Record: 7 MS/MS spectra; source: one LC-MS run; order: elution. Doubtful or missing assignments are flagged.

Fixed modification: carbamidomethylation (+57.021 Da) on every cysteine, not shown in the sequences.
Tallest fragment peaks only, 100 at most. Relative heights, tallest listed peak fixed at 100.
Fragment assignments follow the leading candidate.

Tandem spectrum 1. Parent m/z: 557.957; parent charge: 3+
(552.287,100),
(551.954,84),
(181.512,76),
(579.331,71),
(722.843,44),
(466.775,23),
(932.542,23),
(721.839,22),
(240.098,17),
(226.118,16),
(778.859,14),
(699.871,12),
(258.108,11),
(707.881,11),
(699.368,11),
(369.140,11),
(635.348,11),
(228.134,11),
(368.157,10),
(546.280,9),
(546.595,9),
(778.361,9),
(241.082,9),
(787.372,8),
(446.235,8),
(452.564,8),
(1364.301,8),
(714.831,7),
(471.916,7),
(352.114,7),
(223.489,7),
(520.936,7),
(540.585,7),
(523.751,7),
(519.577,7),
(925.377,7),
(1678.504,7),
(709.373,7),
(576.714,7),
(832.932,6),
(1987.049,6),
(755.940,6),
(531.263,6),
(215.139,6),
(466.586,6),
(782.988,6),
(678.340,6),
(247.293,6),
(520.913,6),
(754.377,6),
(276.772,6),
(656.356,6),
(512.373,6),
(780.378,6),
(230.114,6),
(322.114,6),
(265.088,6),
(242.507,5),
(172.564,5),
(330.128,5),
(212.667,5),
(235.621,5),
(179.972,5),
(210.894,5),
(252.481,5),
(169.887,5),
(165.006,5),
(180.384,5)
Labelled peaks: no assignments
Potential peptides: no reliable match

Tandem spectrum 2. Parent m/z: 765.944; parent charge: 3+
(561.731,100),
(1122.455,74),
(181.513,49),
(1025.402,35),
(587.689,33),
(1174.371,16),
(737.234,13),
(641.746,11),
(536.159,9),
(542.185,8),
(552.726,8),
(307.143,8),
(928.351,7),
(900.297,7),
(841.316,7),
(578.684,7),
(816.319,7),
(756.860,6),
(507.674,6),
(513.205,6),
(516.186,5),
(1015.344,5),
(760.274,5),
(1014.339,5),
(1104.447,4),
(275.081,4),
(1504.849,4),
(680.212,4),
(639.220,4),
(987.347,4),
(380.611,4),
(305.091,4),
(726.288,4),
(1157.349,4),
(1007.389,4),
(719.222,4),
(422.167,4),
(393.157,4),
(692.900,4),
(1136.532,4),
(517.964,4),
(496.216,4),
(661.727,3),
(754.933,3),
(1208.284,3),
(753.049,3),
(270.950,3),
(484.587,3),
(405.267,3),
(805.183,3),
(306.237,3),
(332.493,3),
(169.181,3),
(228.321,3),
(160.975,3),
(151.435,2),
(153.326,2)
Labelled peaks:
| m/z | ion |
|---|---|
| 307.143 | y2 +CK |
| 726.288 | y6 |
| 841.316 | y7 +D |
| 928.351 | y8 +S |
| 1025.402 | y9 +P |
| 513.205 | y9²⁺ |
| 1122.455 | y10 +P |
| 561.731 | y10²⁺ |
| 641.746 | y11²⁺ +C |
| 305.091 | b3 +CSG |
| 536.159 | b5 +CA |
| 680.212 | b7 +GS |
| 737.234 | b8 +G |
| 900.297 | b9 +Y |
| 1014.339 | b10 +N |
| 1174.371 | b11 +C |
| 1007.389 | y9-H2O |
| 1104.447 | y10-H2O |
| 552.726 | y10-H2O²⁺ |
| 719.222 | b8-H2O |
| 1157.349 | b11-NH3 |
| 760.274 | precursor-NH3³⁺ |
| 275.081 | int(NC) |
| 422.167 | int(SGYN) |
| 1015.344 | b10+i |
Potential peptides:
  CSGCAGSGYNCPPSDSCTACK (confident)
Calculated monoisotopic mass: 2294.8119 Da | Backbone bonds with an ion: 12 of 20 | From protein: DnaJ-like protein (CHLRE_17g701500v5, A0A2K3CNY6) | Residues: 215-235

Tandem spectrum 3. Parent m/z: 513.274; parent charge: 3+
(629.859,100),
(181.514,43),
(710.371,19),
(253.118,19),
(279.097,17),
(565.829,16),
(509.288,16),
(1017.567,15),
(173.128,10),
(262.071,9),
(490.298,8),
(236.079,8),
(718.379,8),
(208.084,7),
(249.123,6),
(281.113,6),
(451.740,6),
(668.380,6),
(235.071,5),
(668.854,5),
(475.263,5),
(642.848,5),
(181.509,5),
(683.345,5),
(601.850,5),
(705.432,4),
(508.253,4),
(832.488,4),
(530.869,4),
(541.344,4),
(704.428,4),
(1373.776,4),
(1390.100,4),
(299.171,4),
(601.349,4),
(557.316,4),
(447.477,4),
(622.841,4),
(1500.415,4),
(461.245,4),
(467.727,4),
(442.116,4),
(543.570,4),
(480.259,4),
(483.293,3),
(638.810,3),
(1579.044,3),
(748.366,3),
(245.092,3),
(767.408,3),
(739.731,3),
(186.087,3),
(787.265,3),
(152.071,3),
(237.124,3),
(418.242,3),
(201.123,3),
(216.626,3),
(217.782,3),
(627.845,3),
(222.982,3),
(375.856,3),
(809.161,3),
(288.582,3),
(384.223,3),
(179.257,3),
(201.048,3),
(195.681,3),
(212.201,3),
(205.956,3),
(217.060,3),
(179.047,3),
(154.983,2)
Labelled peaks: no assignments
Potential peptides: no confident match

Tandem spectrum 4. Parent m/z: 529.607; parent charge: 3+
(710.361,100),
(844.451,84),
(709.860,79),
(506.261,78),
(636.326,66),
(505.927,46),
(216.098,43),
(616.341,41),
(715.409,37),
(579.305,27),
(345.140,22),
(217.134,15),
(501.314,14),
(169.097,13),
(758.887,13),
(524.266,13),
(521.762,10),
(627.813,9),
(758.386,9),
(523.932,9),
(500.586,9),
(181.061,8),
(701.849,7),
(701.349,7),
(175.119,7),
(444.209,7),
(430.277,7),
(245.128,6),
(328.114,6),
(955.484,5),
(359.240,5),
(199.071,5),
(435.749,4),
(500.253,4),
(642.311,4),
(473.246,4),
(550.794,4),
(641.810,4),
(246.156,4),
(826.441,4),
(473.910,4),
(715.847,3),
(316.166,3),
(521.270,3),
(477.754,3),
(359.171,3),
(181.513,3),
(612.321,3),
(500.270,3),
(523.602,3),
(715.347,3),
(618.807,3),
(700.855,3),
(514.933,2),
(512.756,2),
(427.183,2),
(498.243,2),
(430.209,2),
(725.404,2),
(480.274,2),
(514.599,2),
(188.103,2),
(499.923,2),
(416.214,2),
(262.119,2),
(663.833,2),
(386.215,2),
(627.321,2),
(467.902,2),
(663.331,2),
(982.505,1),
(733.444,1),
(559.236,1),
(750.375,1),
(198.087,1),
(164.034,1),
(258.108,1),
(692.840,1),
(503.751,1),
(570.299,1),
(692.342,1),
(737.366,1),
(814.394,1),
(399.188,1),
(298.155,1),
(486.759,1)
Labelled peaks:
| m/z | ion |
|---|---|
| 175.119 | y1 +R |
| 386.215 | y3 +PN |
| 473.246 | y4 +S |
| 435.749 | y7²⁺ +QLR |
| 500.270 | y8²⁺ +E |
| 550.794 | y9²⁺ +T |
| 579.305 | y10²⁺ +G |
| 636.326 | y11²⁺ +N |
| 709.860 | y12²⁺ +F |
| 758.386 | y13²⁺ +P |
| 505.927 | y13³⁺ |
| 169.097 | b2 +AP |
| 316.166 | b3 +F |
| 430.209 | b4 +N |
| 612.321 | y5-NH3 |
| 725.404 | y6-NH3 |
| 982.505 | y8-NH3 |
| 570.299 | y10-H2O²⁺ |
| 627.321 | y11-H2O²⁺ |
| 627.813 | y11-NH3²⁺ |
| 700.855 | y12-H2O²⁺ |
| 701.349 | y12-NH3²⁺ |
| 298.155 | b3-H2O |
| 523.602 | precursor-H2O³⁺ |
| 523.932 | precursor-NH3³⁺ |
| 359.171 | int(PFN) |
| 506.261 | y13³⁺+i |
| 524.266 | precursor-NH3³⁺+i |
| 701.849 | y12-NH3²⁺+i |
| 710.361 | y12²⁺+i |
| 758.887 | y13²⁺+i |
Potential peptides:
  APFNGTEQLRSPNR (confident)
Calculated monoisotopic mass: 1585.7961 Da | Backbone bonds with an ion: 10 of 13 | From protein: EF-hand domain-containing protein (CHLRE_10g466650v5, A8I1S7) | Residues: 122-135

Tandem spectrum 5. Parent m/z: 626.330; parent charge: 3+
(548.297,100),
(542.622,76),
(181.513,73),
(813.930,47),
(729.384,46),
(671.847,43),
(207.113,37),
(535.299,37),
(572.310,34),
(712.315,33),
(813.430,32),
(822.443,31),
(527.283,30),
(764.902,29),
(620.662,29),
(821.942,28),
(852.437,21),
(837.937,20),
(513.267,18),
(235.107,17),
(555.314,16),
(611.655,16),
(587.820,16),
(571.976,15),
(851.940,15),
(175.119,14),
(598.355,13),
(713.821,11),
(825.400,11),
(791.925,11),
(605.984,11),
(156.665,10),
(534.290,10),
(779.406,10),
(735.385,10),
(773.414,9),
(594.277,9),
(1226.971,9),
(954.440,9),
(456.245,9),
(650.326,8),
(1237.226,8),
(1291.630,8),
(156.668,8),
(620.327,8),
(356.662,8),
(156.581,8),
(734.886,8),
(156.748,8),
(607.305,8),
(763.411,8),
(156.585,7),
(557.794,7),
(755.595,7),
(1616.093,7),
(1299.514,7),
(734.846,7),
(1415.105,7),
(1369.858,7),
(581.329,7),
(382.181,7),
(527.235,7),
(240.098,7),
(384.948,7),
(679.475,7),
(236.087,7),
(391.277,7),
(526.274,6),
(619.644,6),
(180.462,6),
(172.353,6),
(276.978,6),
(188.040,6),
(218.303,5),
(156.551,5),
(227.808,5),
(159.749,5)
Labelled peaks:
| m/z | ion |
|---|---|
| 175.119 | y1 +R |
| 535.299 | y5 |
| 650.326 | y6 +D |
| 763.411 | y7 +L |
| 587.820 | y11²⁺ |
| 773.414 | y15²⁺ |
| 821.942 | y16²⁺ +P |
| 548.297 | y16³⁺ |
| 571.976 | y17³⁺ +A |
| 235.107 | b2 +YA |
| 557.794 | b11²⁺ |
| 671.847 | b13²⁺ +LD |
| 851.940 | b17²⁺ |
| 729.384 | y14-NH3²⁺ |
| 764.902 | y15-NH3²⁺ |
| 813.430 | y16-NH3²⁺ |
| 207.113 | a2 |
| 620.327 | precursor-H2O³⁺ |
| 813.930 | y16-NH3²⁺+i |
| 822.443 | y16²⁺+i |
| 852.437 | b17²⁺+i |
Potential peptides:
  YAPAGSRPGTRLDAAAFR (fairly confident)
Calculated monoisotopic mass: 1875.9704 Da | Backbone bonds with an ion: 8 of 17 | From protein: Uncharacterized protein (CHLRE_13g564400v5, A8HRH3) | Residues: 373-390

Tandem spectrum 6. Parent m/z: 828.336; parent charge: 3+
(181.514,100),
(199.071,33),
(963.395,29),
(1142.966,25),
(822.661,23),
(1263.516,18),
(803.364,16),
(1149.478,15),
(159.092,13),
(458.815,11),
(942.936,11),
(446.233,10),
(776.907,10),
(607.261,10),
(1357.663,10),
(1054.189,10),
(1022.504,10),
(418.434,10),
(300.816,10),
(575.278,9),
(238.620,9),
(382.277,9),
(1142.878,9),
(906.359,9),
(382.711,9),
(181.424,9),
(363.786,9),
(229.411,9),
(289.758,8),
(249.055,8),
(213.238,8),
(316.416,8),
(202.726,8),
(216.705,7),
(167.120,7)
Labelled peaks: no assignments
Potential peptides: unknown

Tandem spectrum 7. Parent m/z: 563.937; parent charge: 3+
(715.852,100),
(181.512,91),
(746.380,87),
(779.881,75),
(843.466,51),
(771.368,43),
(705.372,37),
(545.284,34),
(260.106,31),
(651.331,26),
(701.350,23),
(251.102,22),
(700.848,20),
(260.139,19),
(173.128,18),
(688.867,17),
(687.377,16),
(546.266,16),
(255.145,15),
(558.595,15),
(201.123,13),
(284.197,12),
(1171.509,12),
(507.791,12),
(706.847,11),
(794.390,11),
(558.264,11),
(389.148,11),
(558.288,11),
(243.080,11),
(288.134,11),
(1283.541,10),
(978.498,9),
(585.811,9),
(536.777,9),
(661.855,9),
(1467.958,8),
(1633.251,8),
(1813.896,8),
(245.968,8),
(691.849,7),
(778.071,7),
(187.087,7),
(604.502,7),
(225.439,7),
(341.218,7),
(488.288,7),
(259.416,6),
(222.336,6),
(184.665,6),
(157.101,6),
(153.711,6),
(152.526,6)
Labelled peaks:
| m/z | ion |
|---|---|
| 585.811 | y9²⁺ |
| 651.331 | y10²⁺ +M |
| 715.852 | y11²⁺ +E |
| 779.881 | y12²⁺ +Q |
| 260.106 | b2 +MQ |
| 389.148 | b3 +E |
| 1283.541 | b10 |
| 706.847 | y11-H2O²⁺ |
| 771.368 | y12-NH3²⁺ |
| 243.080 | b2-NH3 |
| 558.264 | precursor-NH3³⁺ |
| 558.595 | precursor-NH3³⁺+i |
Potential peptides:
  MQEMSDRYEIFIK (fairly confident)
Calculated monoisotopic mass: 1688.7902 Da | Backbone bonds with an ion: 5 of 12 | From protein: Uncharacterized protein (CHLRE_01g004000v5, A0A2K3E4X3) | Residues: 52-64

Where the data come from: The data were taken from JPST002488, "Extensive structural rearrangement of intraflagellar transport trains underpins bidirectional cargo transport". The specimen is from Chlamydomonas reinhardtii. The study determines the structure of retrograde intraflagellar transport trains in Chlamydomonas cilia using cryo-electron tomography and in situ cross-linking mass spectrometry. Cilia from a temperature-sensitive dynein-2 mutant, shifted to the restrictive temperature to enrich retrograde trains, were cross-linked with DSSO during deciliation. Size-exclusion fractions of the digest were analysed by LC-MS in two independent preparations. Protease: trypsin. The mass spectrometer used for acquisition was Orbitrap Eclipse.